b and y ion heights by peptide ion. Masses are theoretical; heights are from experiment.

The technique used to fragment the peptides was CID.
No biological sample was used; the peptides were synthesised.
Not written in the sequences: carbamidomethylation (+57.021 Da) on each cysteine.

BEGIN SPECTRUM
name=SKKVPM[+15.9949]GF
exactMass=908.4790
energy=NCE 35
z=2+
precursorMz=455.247
m/e	rel_int (%)	ion
166.09	24	y1
216.13	28	b2
223.11	11	y2
344.23	30	b3
347.68	8	y6(2+)
370.14	7	y3
372.71	25	b7(2+)
411.73	8	y7(2+)
443.30	88	b4
467.20	100	y4
540.35	1	b5
566.26	23	y5
687.39	14	b6
694.36	71	y6
744.41	12	b7
822.45	3	y7
END SPECTRUM

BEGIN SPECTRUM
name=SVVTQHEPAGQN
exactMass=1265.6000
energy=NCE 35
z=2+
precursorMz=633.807
m/e	rel_int (%)	ion
187.11	3	b2
261.12	3	y2
286.18	7	b3
318.14	9	y3
387.22	3	b4
389.18	2	y4
475.24	10	b9(2+)
486.23	25	y5
491.22	10	y9(2+)
503.75	3	b10(2+)
515.28	2	b5
540.76	38	y10(2+)
567.78	100	b11(2+)
590.29	1	y11(2+)
615.27	11	y6
652.34	6	b6
752.33	9	y7
781.38	28	b7
878.44	3	b8
880.39	5	y8
949.47	36	b9
981.44	20	y9
1006.50	10	b10
1080.51	5	y10
1134.55	10	b11
END SPECTRUM

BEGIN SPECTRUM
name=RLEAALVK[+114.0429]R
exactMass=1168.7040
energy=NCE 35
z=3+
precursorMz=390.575
m/e	rel_int (%)	ion
175.12	13	y1
209.13	3	y2(2+)
235.64	1	b4(2+)
258.67	41	y3(2+)
271.16	9	b5(2+)
315.21	57	y4(2+)
327.70	14	b6(2+)
350.73	8	y5(2+)
377.23	12	b7(2+)
399.24	5	b3
417.26	92	y2
470.27	26	b4
498.30	5	b8(2+)
516.33	91	y3
541.31	100	b5
629.41	18	y4
654.39	57	b6
700.45	1	y5
753.46	8	b7
END SPECTRUM

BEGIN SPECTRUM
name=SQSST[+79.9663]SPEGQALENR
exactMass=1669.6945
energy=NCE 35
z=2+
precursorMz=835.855
m/e	rel_int (%)	ion
289.16	14	y2
303.13	8	b3
390.16	4	b4
418.20	26	y3
507.25	7	y9(2+)
531.29	25	y4
571.18	2	b5
602.33	39	y5
658.21	9	b6
684.79	6	y12(2+)
728.31	30	y13(2+)
730.38	8	y6
755.26	2	b7
787.41	62	y7
792.34	8	y14(2+)
884.30	6	b8
916.45	4	y8
941.32	1	b9
1013.50	100	y9
1069.38	7	b10
1100.53	35	y10
1140.42	7	b11
1253.50	9	b12
1281.55	4	y11
1368.58	6	y12
1382.55	4	b13
1455.61	9	y13
1496.59	5	b14
END SPECTRUM

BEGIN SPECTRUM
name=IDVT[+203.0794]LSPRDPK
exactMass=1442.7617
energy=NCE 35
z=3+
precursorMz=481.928
m/e	rel_int (%)	ion
147.11	2	y1
229.12	6	b2
244.17	100	y2
328.19	1	b3
406.73	1	y7(2+)
558.80	8	y8(2+)
600.81	87	b9(2+)
608.33	26	y9(2+)
612.35	1	y5
665.85	14	y10(2+)
END SPECTRUM

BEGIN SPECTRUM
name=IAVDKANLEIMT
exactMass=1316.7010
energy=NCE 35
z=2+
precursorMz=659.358
m/e	rel_int (%)	ion
251.11	16	y2
284.20	4	b3
364.19	6	y3
399.22	4	b4
477.77	8	b9(2+)
493.23	14	y4
527.32	6	b5
534.31	72	b10(2+)
567.30	10	y10(2+)
598.36	12	b6
599.83	100	b11(2+)
602.82	4	y11(2+)
606.32	6	y5
712.40	8	b7
791.40	2	y7
825.48	26	b8
919.49	4	y8
954.53	34	b9
1034.52	6	y9
1067.61	66	b10
1133.59	6	y10
1198.65	4	b11
END SPECTRUM

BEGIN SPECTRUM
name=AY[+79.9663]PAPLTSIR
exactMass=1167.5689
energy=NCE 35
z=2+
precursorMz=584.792
m/e	rel_int (%)	ion
288.20	1	y2
315.07	45	b2
343.71	5	y6(2+)
375.24	2	y3
412.13	3	b3
427.76	23	y8(2+)
476.28	3	y4
483.16	25	b4
549.27	4	y9(2+)
686.42	42	y6
693.30	2	b6
757.46	2	y7
794.35	1	b7
854.51	100	y8
END SPECTRUM

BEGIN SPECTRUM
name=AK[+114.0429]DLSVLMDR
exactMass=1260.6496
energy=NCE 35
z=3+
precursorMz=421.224
m/e	rel_int (%)	ion
157.59	6	b2(2+)
175.12	55	y1
211.10	5	y3(2+)
215.11	2	b3(2+)
267.64	88	y4(2+)
271.65	3	b4(2+)
290.15	26	y2
314.18	4	b2
315.17	10	b5(2+)
317.17	30	y5(2+)
360.69	4	y6(2+)
364.70	40	b6(2+)
421.19	2	y3
429.21	2	b3
474.74	4	y8(2+)
486.76	16	b8(2+)
534.27	100	y4
542.29	6	b4
544.28	3	b9(2+)
629.33	33	b5
633.34	6	y5
728.39	88	b6
841.48	3	b7
END SPECTRUM

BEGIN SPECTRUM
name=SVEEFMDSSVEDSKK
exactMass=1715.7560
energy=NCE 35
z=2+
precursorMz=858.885
m/e	rel_int (%)	ion
275.21	1	y2
316.15	5	b3
362.24	18	y3
445.19	13	b4
477.27	16	y4
497.74	1	y9(2+)
563.26	3	y10(2+)
592.26	14	b5
606.31	25	y5
636.79	16	y11(2+)
701.31	15	y12(2+)
705.38	22	y6
723.30	33	b6
765.84	84	y13(2+)
785.83	1	b14(2+)
792.41	27	y7
815.37	6	y14(2+)
838.33	19	b7
879.44	91	y8
925.36	8	b8
994.47	96	y9
1012.39	3	b9
1111.46	3	b10
1125.51	100	y10
1240.50	4	b11
1272.58	62	y11
1355.53	8	b12
1401.62	19	y12
1442.56	14	b13
1530.66	11	y13
1570.66	3	b14
END SPECTRUM

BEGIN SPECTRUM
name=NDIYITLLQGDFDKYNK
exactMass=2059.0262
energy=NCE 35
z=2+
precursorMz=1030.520
m/e	rel_int (%)	ion
343.16	20	b3
424.22	17	y3
506.22	17	b4
552.31	28	y4
557.76	2	y9(2+)
614.30	2	y10(2+)
619.31	10	b5
667.34	8	y5
670.85	1	y11(2+)
720.36	12	b6
721.37	5	y12(2+)
777.91	13	y13(2+)
814.41	46	y6
818.91	2	b14(2+)
833.44	18	b7
859.44	24	y14(2+)
900.45	2	b15(2+)
915.99	56	y15(2+)
929.44	28	y7
946.52	22	b8
957.47	3	b16(2+)
973.50	6	y16(2+)
986.46	100	y8
1074.58	8	b9
1114.52	39	y9
1131.60	6	b10
1227.60	91	y10
1246.63	11	b11
1340.68	41	y11
1393.70	5	b12
1441.73	100	y12
1508.73	13	b13
1554.82	34	y13
1636.82	8	b14
1717.88	15	y14
1799.89	17	b15
1913.93	7	b16
END SPECTRUM

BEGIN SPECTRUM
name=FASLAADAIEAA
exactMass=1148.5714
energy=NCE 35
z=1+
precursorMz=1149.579
m/e	rel_int (%)	ion
490.27	2	b5
561.30	2	b6
589.28	3	y6
660.32	4	y7
676.33	5	b7
731.36	1	y8
747.37	20	b8
844.44	1	y9
860.45	44	b9
931.47	7	y10
989.49	54	b10
1002.51	2	y11
1060.53	100	b11
END SPECTRUM